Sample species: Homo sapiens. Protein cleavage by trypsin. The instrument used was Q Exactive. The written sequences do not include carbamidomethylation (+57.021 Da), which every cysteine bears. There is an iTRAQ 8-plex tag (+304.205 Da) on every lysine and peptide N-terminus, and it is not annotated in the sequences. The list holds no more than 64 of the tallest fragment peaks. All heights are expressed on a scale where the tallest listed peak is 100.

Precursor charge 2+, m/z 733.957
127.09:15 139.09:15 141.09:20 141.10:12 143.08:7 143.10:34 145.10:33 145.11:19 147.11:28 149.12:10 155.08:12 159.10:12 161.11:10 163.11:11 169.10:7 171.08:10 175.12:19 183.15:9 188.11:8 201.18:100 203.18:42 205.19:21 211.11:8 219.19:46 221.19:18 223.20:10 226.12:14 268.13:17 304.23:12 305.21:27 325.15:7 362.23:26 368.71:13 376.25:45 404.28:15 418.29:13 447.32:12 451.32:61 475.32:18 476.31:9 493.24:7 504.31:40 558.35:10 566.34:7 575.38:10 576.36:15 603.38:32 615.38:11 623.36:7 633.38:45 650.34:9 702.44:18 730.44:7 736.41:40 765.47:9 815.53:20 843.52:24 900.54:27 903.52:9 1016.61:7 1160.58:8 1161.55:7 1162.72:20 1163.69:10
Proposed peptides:
1. AQVVSNLK, 99%
Mods: only the fixed ones | Elemental formula: C51[13C]14H115N17[15N]2O18 | Intensity explained: 22% | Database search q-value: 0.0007 | Source protein: Talin-1 (TLN1, Q9Y490) | Taxon: Homo sapiens | Measured neutral mass: 1465.899 Da
Fragment ions: y1 451.32; y4 765.47; b1 376.25; b2 504.31; b3 603.38; b4 702.44; b6 903.52; b7 1016.61; a2 476.31; a3 575.38; tag ion 305.21